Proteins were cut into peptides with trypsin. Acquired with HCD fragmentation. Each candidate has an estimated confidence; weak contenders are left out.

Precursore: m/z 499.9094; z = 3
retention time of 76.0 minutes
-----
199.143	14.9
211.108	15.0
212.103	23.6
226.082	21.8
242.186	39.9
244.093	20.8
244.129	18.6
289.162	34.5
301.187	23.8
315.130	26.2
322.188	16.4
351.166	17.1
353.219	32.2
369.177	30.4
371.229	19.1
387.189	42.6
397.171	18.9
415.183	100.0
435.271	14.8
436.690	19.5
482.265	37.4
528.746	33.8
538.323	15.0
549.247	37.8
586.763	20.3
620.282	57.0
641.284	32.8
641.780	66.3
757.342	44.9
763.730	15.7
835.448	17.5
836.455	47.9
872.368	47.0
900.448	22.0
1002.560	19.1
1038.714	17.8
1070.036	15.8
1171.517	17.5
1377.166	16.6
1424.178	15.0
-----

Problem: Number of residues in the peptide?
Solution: Residue count: 13.

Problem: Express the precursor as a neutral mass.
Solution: 1496.706 Da, which is the difference m/z − 1.00728 multiplied by 3.

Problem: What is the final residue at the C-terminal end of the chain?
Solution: Arginine (R)

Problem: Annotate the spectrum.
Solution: y2 = 289.16, y4 = 549.25, y5 = 620.28, y6 = 757.34, y7 = 872.37, y7^2 = 436.69, y9^2 = 528.75, y10 = 1171.52, b2 = 199.14, y11-18^2 = 641.28, y11-17^2 = 641.78, internal QDA = 315.13, internal DAID = 415.18

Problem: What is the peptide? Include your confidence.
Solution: VVQDAIDHAMENR
Confidence: firm

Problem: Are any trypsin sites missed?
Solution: Zero missed sites.

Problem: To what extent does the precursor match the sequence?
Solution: Theoretical m/z 499.9087; mass error +1.5 ppm.